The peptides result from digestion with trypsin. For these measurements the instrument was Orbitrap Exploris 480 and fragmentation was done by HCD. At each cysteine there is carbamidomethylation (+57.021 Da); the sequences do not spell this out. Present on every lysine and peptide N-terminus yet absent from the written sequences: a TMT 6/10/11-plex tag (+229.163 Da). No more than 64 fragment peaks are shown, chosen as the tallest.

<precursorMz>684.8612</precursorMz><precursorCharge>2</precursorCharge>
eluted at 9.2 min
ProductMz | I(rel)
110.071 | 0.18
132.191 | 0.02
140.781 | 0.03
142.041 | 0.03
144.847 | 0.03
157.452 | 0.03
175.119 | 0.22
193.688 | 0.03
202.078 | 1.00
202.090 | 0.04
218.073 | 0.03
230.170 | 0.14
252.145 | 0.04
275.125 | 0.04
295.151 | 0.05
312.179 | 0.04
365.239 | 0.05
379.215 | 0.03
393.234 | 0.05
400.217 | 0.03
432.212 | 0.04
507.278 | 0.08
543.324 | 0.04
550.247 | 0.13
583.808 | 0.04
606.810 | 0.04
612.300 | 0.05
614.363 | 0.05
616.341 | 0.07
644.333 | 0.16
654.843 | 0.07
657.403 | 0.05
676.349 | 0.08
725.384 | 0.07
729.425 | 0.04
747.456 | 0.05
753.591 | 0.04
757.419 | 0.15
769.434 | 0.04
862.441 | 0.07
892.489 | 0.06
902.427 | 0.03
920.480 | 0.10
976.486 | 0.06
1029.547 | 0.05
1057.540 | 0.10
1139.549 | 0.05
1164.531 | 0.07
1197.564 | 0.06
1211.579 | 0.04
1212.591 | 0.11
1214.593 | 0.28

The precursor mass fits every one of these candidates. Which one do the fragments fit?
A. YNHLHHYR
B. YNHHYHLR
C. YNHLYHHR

Option C. Matched b and y fragment ions: 10 for A, 7 for B and 13 for C.

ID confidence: very strong
Assignments: imm H (110.071); y1 (175.119); whole tag (230.170); y2-17 (295.151); y2 (312.179); a1 (365.239); b4^2 (379.215); b1 (393.234); y3-17 (432.212); b2 (507.278); y4 (612.300); a3 (616.341); b3 (644.333); precursor-17^2 (676.349); y5 (725.384); a4 (729.425); b4 (757.419); y6 (862.441); a5 (892.489); b5 (920.480); y7 (976.486); a6 (1029.547); b6 (1057.540)